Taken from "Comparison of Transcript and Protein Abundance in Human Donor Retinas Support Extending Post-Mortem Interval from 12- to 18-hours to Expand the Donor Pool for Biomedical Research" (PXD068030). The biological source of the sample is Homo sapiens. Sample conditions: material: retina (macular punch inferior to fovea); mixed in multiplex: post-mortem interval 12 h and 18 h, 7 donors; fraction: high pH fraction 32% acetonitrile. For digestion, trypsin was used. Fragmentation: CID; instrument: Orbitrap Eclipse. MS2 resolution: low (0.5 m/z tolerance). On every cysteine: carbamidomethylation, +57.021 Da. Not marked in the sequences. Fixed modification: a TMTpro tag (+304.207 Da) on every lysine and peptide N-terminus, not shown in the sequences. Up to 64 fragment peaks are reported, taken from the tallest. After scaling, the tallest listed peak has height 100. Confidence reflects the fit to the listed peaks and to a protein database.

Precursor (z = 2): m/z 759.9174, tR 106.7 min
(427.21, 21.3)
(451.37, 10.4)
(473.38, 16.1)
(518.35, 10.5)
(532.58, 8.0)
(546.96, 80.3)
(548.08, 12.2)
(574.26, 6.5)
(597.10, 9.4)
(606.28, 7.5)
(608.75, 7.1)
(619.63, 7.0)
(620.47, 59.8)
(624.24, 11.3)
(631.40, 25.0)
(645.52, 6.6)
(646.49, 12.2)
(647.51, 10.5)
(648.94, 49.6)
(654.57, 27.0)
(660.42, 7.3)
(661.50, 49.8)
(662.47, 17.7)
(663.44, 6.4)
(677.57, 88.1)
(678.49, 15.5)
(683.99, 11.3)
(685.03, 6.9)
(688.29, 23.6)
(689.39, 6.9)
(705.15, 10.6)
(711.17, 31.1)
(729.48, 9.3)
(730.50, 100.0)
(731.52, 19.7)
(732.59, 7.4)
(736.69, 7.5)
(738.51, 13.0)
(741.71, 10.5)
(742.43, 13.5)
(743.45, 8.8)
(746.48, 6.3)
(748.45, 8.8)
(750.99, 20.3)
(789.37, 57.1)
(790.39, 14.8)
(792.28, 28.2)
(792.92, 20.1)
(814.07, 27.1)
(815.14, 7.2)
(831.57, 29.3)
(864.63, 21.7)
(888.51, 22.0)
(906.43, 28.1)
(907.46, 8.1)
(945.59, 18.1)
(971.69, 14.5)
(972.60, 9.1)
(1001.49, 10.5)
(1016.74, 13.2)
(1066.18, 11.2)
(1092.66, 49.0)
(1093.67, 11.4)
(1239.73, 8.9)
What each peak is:
427.21 y(4)
574.26 y(5) +F
688.29 y(7) +GG
789.37 y(8) +T
1001.49 y(10) +LV
518.35 b(2) +NV
730.50 b(4) +LV
831.57 b(5) +T
945.59 b(7) +GG
1092.66 b(8) +F
1239.73 b(9) +F
631.40 b(3) or y(6)
888.51 y(9) or b(6)
750.99 prec-H2O++
689.39 y(7) isotope
731.52 b(4) isotope
790.39 y(8) isotope
1093.67 b(8) isotope
What it could be: {"NVLVTGGFFGGF": "near certain"}
PTMs: only the fixed ones | Molecular formula: C67[13C]7H108N14[15N]2O18 | Calculated monoisotopic mass: 1517.8203 Da | Error: -0.0 ppm | Matched intensity: 35% | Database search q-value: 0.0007 | Source protein: FUN14 domain-containing protein 2 (FUNDC2, Q9BWH2) | Residues: 172-183 | Protein's organism: Homo sapiens